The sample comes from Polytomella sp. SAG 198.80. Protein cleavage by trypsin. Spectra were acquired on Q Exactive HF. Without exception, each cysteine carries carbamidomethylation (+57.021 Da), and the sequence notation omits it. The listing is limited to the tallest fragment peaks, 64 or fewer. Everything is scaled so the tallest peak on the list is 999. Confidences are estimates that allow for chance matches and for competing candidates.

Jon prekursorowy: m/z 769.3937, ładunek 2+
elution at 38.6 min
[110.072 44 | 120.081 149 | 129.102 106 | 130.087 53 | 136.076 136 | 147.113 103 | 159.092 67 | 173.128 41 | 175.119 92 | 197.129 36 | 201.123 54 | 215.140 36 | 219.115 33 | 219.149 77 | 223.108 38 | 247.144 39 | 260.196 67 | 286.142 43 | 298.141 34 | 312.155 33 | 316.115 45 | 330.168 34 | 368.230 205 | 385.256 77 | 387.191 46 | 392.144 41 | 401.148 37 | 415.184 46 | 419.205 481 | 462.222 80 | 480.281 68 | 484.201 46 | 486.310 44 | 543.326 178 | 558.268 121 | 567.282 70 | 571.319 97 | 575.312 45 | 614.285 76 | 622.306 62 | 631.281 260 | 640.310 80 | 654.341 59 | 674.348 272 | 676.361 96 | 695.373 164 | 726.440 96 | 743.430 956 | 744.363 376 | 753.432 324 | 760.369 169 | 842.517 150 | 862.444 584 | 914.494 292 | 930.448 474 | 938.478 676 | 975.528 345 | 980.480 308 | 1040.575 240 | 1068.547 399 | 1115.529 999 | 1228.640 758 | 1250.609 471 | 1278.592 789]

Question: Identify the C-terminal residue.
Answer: Lysine, written K.

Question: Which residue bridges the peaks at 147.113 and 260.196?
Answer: That is a gap of 113.083, so it matches leucine or isoleucine (L/I) (residue mass 113.084).

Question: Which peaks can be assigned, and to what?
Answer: y(1) = 147.113, y(2) = 260.196, y(4) = 480.281, b(3) = 419.205, b(5) = 631.281, b(6) = 744.363, b(7) = 930.448, b(9) = 1115.529, b(9)^2 = 558.268, b(10) = 1278.592, y(1)-H2O = 129.102, y(1)-NH3 = 130.087, internal PDLWQ = 640.310, imm(F) = 120.081, imm(Y) = 136.076, imm(W) = 159.092

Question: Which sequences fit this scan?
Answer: RFDPDLWQGYIK [secure]

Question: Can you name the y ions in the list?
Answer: y1, y2 and y4.

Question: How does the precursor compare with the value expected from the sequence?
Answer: Using the theoretical m/z of 769.3935, one obtains an error of +0.2 ppm.

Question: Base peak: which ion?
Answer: The peak at m/z 1115.529 comes from b(9), that is, the first 9 residues (RFDPDLWQG), charge 1+.